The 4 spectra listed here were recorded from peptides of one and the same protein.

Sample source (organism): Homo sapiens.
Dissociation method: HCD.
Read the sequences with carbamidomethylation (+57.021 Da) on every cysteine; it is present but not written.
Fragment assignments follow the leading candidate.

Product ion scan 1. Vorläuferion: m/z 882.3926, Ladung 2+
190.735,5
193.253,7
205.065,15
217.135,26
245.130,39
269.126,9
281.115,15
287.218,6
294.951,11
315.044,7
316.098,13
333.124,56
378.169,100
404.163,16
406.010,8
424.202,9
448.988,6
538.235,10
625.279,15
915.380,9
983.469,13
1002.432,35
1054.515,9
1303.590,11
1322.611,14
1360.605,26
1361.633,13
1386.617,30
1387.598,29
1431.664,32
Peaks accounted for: 281.115 -> y2 +FD, 378.169 -> y3 +P, 1002.432 -> y9, 1303.590 -> y12 +STI, 1360.605 -> y13 +G, 1431.664 -> y14 +A, 205.065 -> b2 +M[Oxidation]G, 333.124 -> b3 +Q, 404.163 -> b4 +A, 1386.617 -> b14, 269.126 -> b3-CH4SO, 316.098 -> b3-NH3, 1322.611 -> b14-CH4SO, 217.135 -> int. PF-CO, 245.130 -> int. PF
Suggested sequence: M[Oxidation]GQAGSTISNSHAQPFD (confidence 99%)

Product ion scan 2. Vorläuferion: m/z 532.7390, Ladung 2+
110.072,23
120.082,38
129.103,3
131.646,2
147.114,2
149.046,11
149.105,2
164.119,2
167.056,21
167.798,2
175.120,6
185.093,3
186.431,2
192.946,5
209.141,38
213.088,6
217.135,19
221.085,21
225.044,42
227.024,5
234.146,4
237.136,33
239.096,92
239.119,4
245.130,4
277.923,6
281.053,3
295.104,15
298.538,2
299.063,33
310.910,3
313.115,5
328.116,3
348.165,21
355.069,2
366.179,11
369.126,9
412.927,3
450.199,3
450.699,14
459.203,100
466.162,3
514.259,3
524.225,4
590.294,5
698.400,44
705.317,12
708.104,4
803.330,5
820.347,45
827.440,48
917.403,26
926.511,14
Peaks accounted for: 147.114 -> y1 +K, 234.146 -> y2 +S, 590.294 -> y5 +NQN, 705.317 -> y6 +D, 820.347 -> y7 +D, 917.403 -> y8 +P, 459.203 -> y8 2+, 245.130 -> b2 +FP, 129.103 -> y1-H2O, 803.330 -> y7-NH3, 450.199 -> y8-H2O 2+, 217.135 -> a2, 524.225 -> p-NH3 2+, 328.116 -> int. PDD, 120.082 -> immonium F
Suggested sequence: FPDDNQNSK (confidence 99%)

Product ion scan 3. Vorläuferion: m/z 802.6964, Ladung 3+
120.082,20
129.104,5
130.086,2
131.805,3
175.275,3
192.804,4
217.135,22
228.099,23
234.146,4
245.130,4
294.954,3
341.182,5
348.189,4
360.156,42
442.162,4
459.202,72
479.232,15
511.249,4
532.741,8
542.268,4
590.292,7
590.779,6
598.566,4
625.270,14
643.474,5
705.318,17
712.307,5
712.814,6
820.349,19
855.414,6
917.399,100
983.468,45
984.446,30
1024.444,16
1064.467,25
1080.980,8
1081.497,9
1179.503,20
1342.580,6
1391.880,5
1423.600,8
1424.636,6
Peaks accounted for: 234.146 -> y2 +SK, 348.189 -> y3 +N, 590.292 -> y5 +NQ, 705.318 -> y6 +D, 820.349 -> y7 +D, 917.399 -> y8 +P, 459.202 -> y8 2+, 1064.467 -> y9 +F, 532.741 -> y9 2+, 1179.503 -> y10 +D, 1423.600 -> y12 +PF, 712.307 -> y12 2+, 1024.444 -> y18 2+, 1080.980 -> y19 2+ +I, 983.468 -> b10, 1342.580 -> b13 +PFD, 129.104 -> y1-H2O, 130.086 -> y1-NH3, 228.099 -> b3-H2O, 341.182 -> b4-H2O, 217.135 -> int. PF-CO, 245.130 -> int. PF, 360.156 -> int. PFD, 120.082 -> immonium F, 712.814 -> y12 2+ M+1
Suggested sequence: GSTISNSHAQPFDFPDDNQNSK (confidence 99%)

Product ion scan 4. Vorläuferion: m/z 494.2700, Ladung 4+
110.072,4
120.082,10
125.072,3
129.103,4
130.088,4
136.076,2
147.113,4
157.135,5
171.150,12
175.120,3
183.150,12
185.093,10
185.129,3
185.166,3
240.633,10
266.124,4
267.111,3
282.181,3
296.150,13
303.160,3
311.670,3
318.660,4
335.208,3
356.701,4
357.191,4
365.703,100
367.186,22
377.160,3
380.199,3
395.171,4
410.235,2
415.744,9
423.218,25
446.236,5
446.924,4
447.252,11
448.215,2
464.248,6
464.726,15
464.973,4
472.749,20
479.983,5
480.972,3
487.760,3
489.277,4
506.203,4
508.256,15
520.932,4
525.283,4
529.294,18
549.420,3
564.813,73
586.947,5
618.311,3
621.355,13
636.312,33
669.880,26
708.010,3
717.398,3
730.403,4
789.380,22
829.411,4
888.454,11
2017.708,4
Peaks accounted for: 175.120 -> y1 +R, 446.236 -> y4 +PSS, 730.403 -> y6 +QR, 365.703 -> y6 2+, 423.218 -> y7 2+ +D, 472.749 -> y8 2+ +V, 529.294 -> y9 2+ +I, 564.813 -> y10 2+ +A, 621.355 -> y11 2+ +L, 669.880 -> y12 2+ +P, 446.924 -> y12 3+, 266.124 -> b3 +AGH, 395.171 -> b4 +E, 508.256 -> b5 +L, 636.312 -> b6 +Q, 318.660 -> b6 2+, 367.186 -> b7 2+ +P, 356.701 -> y6-H2O 2+, 357.191 -> y6-NH3 2+, 377.160 -> b4-H2O, 618.311 -> b6-H2O, 157.135 -> int. LA-CO, 185.093 -> int. PS, 185.129 -> int. LA, 267.111 -> int. HE, 282.181 -> int. PLA, 110.072 -> immonium H
Suggested sequence: AGHELQPLAIVDQRPSSR (confidence 99%)

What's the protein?
Gap junction alpha-1 protein (GJA1, P17302).

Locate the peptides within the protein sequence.
MGQAGSTISNSHAQPFD (320-336), GSTISNSHAQPFDFPDDNQNSK (324-345), FPDDNQNSK (337-345), AGHELQPLAIVDQRPSSR (349-366).

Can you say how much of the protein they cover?
The protein has 382 residues and they cover 44 of them (12%).